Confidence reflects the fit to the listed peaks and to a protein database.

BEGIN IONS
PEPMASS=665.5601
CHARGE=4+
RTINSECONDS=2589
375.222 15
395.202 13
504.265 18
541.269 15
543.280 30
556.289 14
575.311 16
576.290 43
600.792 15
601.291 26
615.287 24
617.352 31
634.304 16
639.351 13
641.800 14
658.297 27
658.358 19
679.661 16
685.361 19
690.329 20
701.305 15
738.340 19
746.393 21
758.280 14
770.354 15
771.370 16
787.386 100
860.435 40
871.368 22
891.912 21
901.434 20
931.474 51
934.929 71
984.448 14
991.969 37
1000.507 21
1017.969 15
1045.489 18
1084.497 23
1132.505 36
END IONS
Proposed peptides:
1. AFDSADALSFHDHLSSGNPNYHTR (confidence 0.90)
Formula: C115H163N35O39
Calculated mass: 2658.1847 Da
Error: +10.0 ppm
Matched intensity: 36%
Cleavages seen: 8 of 23
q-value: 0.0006
Neutral mass: 2658.211 Da
Fragment ions: 576.290 (y4), 690.329 (y5), 787.386 (y6), 901.434 (y7), 1045.489 (y9), 1132.505 (y10), 934.929 (y16++), 1084.497 (y19++), 770.354 (y6-NH3), 1017.969 (y18-H2O++)

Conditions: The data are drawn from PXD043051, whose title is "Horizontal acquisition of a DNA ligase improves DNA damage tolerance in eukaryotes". Sampled organism(s): Adineta vaga. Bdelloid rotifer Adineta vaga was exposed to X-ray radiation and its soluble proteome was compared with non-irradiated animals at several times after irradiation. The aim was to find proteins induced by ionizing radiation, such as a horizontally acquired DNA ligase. Experimental condition: material: whole animal soluble protein extract. The digest was prepared with trypsin. The instrument used was timsTOF Pro.